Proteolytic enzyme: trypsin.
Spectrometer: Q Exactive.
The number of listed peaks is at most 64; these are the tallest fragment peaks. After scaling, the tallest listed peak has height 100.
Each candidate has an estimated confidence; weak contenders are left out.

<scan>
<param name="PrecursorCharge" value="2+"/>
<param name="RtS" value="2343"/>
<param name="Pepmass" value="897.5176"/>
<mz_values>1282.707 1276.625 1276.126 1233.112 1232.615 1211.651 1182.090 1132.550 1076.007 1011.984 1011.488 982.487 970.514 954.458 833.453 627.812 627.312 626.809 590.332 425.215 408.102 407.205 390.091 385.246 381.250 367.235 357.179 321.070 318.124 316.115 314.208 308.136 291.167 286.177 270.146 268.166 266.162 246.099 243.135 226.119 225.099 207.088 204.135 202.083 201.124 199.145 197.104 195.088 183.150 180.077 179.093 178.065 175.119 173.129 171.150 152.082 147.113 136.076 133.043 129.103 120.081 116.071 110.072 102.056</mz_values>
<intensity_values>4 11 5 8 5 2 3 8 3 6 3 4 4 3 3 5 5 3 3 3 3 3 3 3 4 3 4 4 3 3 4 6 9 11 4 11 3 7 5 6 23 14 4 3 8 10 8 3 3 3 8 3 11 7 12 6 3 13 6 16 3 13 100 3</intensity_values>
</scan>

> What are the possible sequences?
VVSILAIQHKDWLSGK (99%)

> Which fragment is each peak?
110.072 -> immonium H | 129.103 -> y1-H2O | 171.150 -> a2 | 268.166 -> b3-H2O | 286.177 -> b3 | 199.145 -> b2 | 291.167 -> y3 | 204.135 -> y2 | 314.208 -> int(SIL) | 970.514 -> y8 | 381.250 -> b4-H2O | 833.453 -> y7 | 147.113 -> y1 | 385.246 -> int(SILA) | 590.332 -> y5 | 1211.651 -> y10

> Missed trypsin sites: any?
Total missed: 1 (after K10).

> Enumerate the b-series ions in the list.
b2 and b3.